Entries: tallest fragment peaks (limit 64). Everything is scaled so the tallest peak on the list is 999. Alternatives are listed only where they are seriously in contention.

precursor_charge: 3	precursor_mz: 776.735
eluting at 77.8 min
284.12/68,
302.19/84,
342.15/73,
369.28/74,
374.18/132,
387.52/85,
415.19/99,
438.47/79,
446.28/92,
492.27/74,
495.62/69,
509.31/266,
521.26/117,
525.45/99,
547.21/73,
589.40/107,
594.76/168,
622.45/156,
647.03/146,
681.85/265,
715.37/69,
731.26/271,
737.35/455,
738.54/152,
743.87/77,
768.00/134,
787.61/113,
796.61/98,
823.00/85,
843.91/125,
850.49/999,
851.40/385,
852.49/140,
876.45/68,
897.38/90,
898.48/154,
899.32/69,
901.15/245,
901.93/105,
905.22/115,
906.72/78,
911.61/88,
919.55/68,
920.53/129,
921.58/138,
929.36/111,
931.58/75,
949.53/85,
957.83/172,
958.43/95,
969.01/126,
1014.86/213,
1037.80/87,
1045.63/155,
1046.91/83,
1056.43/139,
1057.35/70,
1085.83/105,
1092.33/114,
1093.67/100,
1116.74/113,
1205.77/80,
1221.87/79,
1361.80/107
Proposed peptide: VFLGM(ox)NVVDTLSSVLDTM(ox)GVAK (fairly high)
Modified residues: oxidation on M5 and oxidation on M18
Monoisotopic mass: 2327.1753 Da
Backbone bonds with an ion: 10 of 21
Precursor neutral mass: 2327.183 Da
Order not fixed by the main ion series: V1-V8, D9-L11, G19-V20, A21-K22
Fragment assignments:
  342.15 b3-H2O
  369.28 y7^2+
  374.18 y4
  521.26 y5
  622.45 y6
  647.03 b12^2+
  737.35 y7
  738.54 y7 isotope
  787.61 b15-H2O^2+
  796.61 b15^2+
  850.49 y8
  851.40 y8 isotope
  876.45 b8
  931.58 y9-H2O
  949.53 y9
  969.01 b18-H2O^2+
  1056.43 b20^2+
  1205.77 b11

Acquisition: The sample was taken from Cutibacterium granulosum DSM 20700. The protein sample was treated with trypsin for digestion. Instrument = Orbitrap Fusion Lumos; fragmentation = CID. Fragments were measured at unit resolution, so match them within 0.5 m/z.